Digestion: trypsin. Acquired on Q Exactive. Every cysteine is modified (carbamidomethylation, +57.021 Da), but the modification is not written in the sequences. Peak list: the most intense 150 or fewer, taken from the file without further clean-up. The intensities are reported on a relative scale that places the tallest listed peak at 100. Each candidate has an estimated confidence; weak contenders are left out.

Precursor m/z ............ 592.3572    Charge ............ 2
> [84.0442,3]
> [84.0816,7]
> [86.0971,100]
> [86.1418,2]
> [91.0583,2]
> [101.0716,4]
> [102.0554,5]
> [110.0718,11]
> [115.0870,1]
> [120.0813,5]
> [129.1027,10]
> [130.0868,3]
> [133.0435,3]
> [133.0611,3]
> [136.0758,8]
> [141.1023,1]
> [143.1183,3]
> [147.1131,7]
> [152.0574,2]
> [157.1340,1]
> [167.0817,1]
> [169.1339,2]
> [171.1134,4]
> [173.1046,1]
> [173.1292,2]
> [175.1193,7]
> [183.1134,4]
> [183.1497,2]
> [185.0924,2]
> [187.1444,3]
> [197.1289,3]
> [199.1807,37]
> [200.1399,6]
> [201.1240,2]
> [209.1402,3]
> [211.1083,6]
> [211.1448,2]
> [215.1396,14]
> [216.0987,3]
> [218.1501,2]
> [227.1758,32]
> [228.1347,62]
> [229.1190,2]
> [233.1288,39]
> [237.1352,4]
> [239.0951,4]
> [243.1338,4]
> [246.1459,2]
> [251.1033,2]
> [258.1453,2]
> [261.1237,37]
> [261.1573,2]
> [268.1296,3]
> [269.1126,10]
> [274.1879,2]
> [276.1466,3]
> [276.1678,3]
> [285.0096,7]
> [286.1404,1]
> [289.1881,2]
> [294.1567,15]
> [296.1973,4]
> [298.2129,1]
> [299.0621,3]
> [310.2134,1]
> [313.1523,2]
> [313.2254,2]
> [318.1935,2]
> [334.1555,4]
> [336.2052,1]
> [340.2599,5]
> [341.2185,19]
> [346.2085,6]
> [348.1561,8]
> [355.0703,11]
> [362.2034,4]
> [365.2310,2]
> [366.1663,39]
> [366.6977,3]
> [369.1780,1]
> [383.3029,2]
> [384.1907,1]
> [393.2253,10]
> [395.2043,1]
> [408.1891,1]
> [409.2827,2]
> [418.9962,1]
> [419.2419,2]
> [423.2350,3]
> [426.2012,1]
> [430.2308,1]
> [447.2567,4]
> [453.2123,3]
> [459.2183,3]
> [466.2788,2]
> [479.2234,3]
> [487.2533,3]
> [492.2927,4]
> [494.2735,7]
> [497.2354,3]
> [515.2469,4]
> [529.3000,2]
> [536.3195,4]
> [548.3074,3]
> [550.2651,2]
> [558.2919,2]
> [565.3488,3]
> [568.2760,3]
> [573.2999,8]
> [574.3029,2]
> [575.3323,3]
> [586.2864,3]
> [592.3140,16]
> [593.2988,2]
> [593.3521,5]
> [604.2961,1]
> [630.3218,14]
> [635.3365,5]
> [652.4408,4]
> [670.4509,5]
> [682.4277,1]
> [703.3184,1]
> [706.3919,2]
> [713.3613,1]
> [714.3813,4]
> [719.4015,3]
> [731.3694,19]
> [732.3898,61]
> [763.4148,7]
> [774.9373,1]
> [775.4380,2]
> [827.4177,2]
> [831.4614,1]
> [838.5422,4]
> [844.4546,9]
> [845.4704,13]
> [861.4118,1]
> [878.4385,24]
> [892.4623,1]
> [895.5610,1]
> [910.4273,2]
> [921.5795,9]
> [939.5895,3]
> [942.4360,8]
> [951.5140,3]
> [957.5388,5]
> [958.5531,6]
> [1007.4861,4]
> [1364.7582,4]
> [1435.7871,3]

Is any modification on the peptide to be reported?
None.

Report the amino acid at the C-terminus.
Residue: lysine (K).

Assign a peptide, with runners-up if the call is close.
1. LLIITGPNTGGK 85%
2. ILIITGPNTGGK 15%

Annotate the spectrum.
86.0971 imm(L/I), 199.1807 a2, 227.1758 b2, 731.3694 y8, 630.3218 y7, 129.1027 y1-H2O, 844.4546 y9, 573.2999 y6, 84.0816 imm(K-NH3), 147.1131 y1, 957.5388 y10, 340.2599 b3, 362.2034 y4, 459.2183 y5-NH3, 130.0868 y1-NH3, 216.0987 TGG internal, 574.3029 y6 isotope, 313.1523 PNT internal, 261.1573 y3, 713.3613 y8-H2O

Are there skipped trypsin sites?
Zero.